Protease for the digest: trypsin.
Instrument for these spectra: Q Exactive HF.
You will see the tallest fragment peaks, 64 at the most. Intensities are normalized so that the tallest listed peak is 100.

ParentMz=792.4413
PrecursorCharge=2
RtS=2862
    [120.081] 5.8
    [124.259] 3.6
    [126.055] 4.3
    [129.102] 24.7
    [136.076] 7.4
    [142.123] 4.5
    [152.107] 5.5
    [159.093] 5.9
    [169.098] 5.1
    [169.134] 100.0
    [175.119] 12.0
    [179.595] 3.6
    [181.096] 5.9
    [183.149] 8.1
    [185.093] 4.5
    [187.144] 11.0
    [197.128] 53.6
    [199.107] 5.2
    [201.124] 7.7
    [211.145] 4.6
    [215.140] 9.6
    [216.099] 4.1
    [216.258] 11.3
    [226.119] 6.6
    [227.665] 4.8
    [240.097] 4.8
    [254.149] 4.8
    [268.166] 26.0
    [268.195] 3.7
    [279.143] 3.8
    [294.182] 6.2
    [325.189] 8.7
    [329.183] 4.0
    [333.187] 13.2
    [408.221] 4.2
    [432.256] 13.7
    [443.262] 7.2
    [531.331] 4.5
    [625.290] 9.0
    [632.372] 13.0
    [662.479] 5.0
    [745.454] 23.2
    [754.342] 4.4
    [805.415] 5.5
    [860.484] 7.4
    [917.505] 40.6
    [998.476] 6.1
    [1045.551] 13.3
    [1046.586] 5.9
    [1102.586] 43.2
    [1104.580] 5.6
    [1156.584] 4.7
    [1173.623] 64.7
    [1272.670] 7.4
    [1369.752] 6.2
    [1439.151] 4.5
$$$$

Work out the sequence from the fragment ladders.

Precursor at m/z 792.4413 and 2+, hence neutral mass 1582.868 Da.

y ladder, starting at 19.018 for water plus a proton, read from the C-terminus:
y1 175.119: +156.101 = R
y3 333.187: +158.068 = a gap (could be A + S, or G + T, in either order)
y4 432.256: +99.069 = V
y5 531.331: +99.075 = V
y6 632.372: +101.041 = T
y7 745.454: +113.082 = L/I
y8 860.484: +115.030 = D
y9 917.505: +57.021 = G
y10 1045.551: +128.046 = Q
y11 1102.586: +57.035 = G
y12 1173.623: +71.037 = A
y14 1369.752: +196.129 = a gap (could be P + V, in either order)
Whole peptide (MH+) minus the last y ion: 214.12 = a gap (could be L/I + T, in either order)

Combined: {214.12}{196.129}AGQGDLTVV{158.068}R. These steps give only the mass of each gap. Read L as L or I.

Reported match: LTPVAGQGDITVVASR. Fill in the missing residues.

Gap 214.12 -> LT (214.132)
Gap 196.129 -> PV (196.121)
Gap 158.068 -> AS (158.069)
Its calculated mass is 1582.868 Da, and the precursor gives 1582.868.

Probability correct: 99%
Peak labels:
175.12,y1
181.10,TP-H2O internal
187.14,a2
197.13,b2-H2O
199.11,TP internal
201.12,TV internal
215.14,b2
268.17,PVA internal
294.18,b3-H2O
325.19,PVAG internal
333.19,y3
432.26,y4
531.33,y5
632.37,y6
745.45,y7
860.48,y8
917.51,y9
1045.55,y10
1102.59,y11
1156.58,y12-NH3
1173.62,y12
1369.75,y14